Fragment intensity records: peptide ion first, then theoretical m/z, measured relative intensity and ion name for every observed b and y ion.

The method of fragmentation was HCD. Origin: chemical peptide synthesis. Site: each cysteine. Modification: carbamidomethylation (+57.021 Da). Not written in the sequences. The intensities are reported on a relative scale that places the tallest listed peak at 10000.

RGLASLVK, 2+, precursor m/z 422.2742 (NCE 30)
147.11(8696) y1
246.18(1987) y2
485.28(3291) b5
598.37(10000) b6
687.44(347) y7
697.44(4612) b7

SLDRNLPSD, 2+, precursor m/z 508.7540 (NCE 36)
134.04(1174) y1
201.12(1002) b2
221.08(1937) y2
293.65(282) b5++
316.15(203) b3
318.13(7915) y3
350.19(376) b6++
398.72(221) b7++
431.21(177) y4
442.24(36) b8++
472.25(2241) b4
586.29(10000) b5
699.38(9844) b6
701.36(948) y6
796.43(74) b7
816.38(3391) y7
883.46(324) b8
929.47(144) y8

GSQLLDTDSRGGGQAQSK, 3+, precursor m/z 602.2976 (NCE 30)
145.06(567) b2
147.11(963) y1
234.14(789) y2
273.12(2073) b3
362.20(245) y3
386.20(1323) b4
433.24(214) y4
488.25(2803) y10++
499.29(242) b5
545.77(640) y11++
594.29(665) b12++
596.29(4570) y12++
653.80(7827) y13++
710.34(10000) y14++
732.36(245) y8
766.89(6558) y15++
830.92(450) y16++
975.50(251) y10

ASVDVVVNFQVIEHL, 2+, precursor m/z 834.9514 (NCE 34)
132.10(1440) y1
159.08(3579) b2
269.16(8096) y2
373.17(10000) b4
398.20(4048) y3
472.24(6177) b5
500.27(1186) y8++
511.29(4167) y4
571.31(2480) b6
610.36(2537) y5
738.41(1133) y6
885.48(2825) y7
999.53(6118) y8
1098.59(7666) y9
1197.66(5283) y10
1296.73(1433) y11
1411.76(1868) y12

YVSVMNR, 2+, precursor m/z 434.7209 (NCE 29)
175.12(778) y1
263.14(871) b2
289.16(92) y2
353.19(86) y6++
420.20(790) y3
519.27(587) y4
606.30(10000) y5
705.37(959) y6

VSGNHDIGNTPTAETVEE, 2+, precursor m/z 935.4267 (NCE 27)
148.06(434) y1
277.10(2484) y2
376.17(1403) y3
477.22(1115) y4
495.23(514) b5
498.23(419) b10++
597.28(1367) b12++
606.26(854) y5
610.26(1449) b6
632.80(1205) b13++
677.30(496) y6
697.32(3174) b14++
723.34(3789) b7
747.84(3491) b15++
780.36(1819) b8
797.38(1481) b16++
875.40(3708) y8
894.41(3916) b9
976.45(812) y9
995.45(10000) b10
1092.51(375) b11
1193.55(1964) b12
1264.59(1997) b13
1393.63(2715) b14
1494.68(1226) b15
1593.75(723) b16

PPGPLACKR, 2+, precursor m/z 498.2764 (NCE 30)
175.12(2001) y1
195.11(529) b2
252.13(436) b3
372.71(2133) y6++
401.22(1841) y7++
449.75(10000) y8++
463.24(484) y3
534.28(652) y4
647.37(460) y5
744.42(1170) y6
801.44(2944) y7
821.43(748) b8
898.49(3535) y8

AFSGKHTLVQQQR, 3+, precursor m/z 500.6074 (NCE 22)
219.11(1453) b2
280.15(186) y4++
306.14(145) b3
329.69(510) y5++
365.19(268) b7++
421.73(1431) b8++
431.24(597) y3
471.26(1108) b9++
505.28(190) y8++
535.29(582) b10++
559.29(2106) y4
597.84(1146) y10++
641.35(10000) y11++
658.36(1978) y5
714.89(821) y12++
771.45(189) y6

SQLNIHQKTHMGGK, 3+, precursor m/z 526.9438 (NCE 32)
147.11(1134) y1
204.13(287) y2
216.10(4097) b2
261.16(975) y3
392.20(928) y4
443.22(301) b4
512.26(2769) y9++
529.26(659) y5
568.80(1445) y10++
625.82(3352) y11++
630.30(953) y6
682.37(10000) y12++
746.40(527) y13++
758.40(822) y7
886.46(1340) y8
1023.52(550) y9

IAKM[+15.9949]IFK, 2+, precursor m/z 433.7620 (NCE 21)
147.11(2947) y1
185.13(4082) b2
294.18(1370) y2
313.22(339) b3
341.70(4062) y5++
360.71(238) b6++
377.22(6860) y6++
407.27(433) y3
460.26(315) b4
554.30(1847) y4
573.34(1270) b5
682.40(8926) y5
720.41(2854) b6
753.43(10000) y6

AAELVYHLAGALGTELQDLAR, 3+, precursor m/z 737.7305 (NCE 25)
143.08(1304) b2
175.12(1530) y1
246.16(1914) y2
272.12(1885) b3
358.21(876) y6++
359.24(903) y3
385.21(1686) b4
473.25(1208) y8++
474.27(3394) y4
484.28(1467) b5
501.76(1331) y9++
513.27(1520) b10++
548.79(3970) b11++
558.31(1847) y10++
602.33(8154) y5
605.33(2130) b12++
633.85(1228) b13++
647.34(947) b6
684.37(1931) b14++
715.41(8096) y6
748.89(880) b15++
805.43(719) b16++
844.45(3850) y7
864.46(2325) y16++
897.48(1311) b8
913.99(925) y17++
945.50(2632) y8
968.52(3103) b9
970.53(1031) y18++
1002.52(10000) y9
1025.54(1868) b10
1096.58(6982) b11
1209.66(3201) b12
1266.68(1431) b13

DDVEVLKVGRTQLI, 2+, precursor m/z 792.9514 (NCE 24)
132.10(137) y1
231.06(435) b2
245.19(305) y2
330.13(2070) b3
373.24(316) y3
457.79(348) y8++
459.17(6621) b4
474.29(477) y4
514.33(808) y9++
556.31(341) b10++
558.24(7222) b5
563.87(2198) y10++
606.83(273) b11++
628.39(2473) y11++
630.39(825) y5
670.86(4067) b12++
671.32(3887) b6
677.92(10000) y12++
687.41(8267) y6
727.40(9556) b13++
735.44(3433) y13++
786.48(8623) y7
799.42(651) b7
898.49(4231) b8
914.58(6274) y8
955.51(494) b9
1027.66(4534) y9
1111.61(667) b10
1126.73(1242) y10
1212.66(268) b11

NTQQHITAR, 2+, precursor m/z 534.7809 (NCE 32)
175.12(3562) y1
216.10(2013) b2
246.16(1401) y2
299.18(753) y5++
344.16(1399) b3
347.20(6846) y3
427.24(947) y7++
460.29(5122) y4
472.22(780) b4
477.76(3323) y8++
597.35(10000) y5
609.27(959) b5
722.36(762) b6
725.41(8779) y6
853.46(5820) y7